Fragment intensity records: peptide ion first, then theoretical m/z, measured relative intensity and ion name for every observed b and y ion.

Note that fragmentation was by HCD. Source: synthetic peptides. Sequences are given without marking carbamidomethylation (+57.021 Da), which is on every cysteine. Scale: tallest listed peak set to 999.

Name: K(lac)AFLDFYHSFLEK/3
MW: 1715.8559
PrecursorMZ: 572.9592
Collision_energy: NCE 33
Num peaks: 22
147.113 858 y1
272.160 804 b2
276.155 364 y2
380.703 369 y6++
389.239 183 y3
419.229 791 b3
462.235 136 y7++
535.769 272 y8++
536.308 327 y4
547.769 84 b8++
591.285 100 b9++
593.282 440 y9++
623.340 910 y5
647.340 145 b5
649.824 549 y10++
723.359 339 y11++
758.877 271 y12++
760.399 999 y6
923.462 543 y7
1070.531 441 y8
1185.557 754 y9
1298.642 183 y10

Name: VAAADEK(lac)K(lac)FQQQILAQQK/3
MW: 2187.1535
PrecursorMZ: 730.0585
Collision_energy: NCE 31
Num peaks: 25
147.113 223 y1
171.113 418 b2
202.119 28 y3++
242.150 999 b3
275.171 121 y2
294.179 29 y5++
313.187 77 b4
379.190 20 b7++
403.230 143 y3
428.214 75 b5
474.267 410 y4
479.248 186 b8++
552.782 5 b9++
587.351 479 y5
680.841 28 b11++
700.435 99 y6
757.373 129 b7
801.412 41 b13++
828.494 59 y7
938.494 9 y14++
956.552 382 y8
957.502 266 b16++
1084.611 115 y9
1104.557 156 b9
1231.679 31 y10

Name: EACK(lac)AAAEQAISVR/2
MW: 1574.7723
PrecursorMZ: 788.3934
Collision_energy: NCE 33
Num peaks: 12
175.119 519 y1
201.087 95 b2
274.187 67 y2
361.219 329 y3
474.303 139 y4
545.341 444 y5
673.399 207 y6
802.442 366 y7
873.479 633 y8
944.516 902 y9
1015.553 999 y10
1215.669 220 y11

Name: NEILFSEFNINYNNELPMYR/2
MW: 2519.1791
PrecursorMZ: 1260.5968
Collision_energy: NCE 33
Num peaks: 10
175.119 697 y1
244.093 999 b2
338.182 151 y2
357.177 714 b3
470.261 163 b4
566.276 810 y4
679.360 269 y5
1036.488 87 y8
1199.551 184 y9
1313.594 222 y10

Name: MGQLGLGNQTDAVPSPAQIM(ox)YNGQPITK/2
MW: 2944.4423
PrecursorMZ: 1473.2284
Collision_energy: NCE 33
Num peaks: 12
248.160 316 y2
317.128 244 b3
458.297 999 y4
757.420 193 y7
920.484 223 y8
1000.488 267 b10
1067.519 217 y9
1186.552 279 b12
1285.620 218 b13
1308.662 156 y11
1476.752 204 y13
1660.836 979 y15

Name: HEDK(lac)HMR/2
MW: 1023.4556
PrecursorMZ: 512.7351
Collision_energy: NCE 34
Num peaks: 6
175.119 529 y1
267.109 128 b2
306.159 92 y2
322.171 999 y4++
443.218 61 y3
643.334 816 y4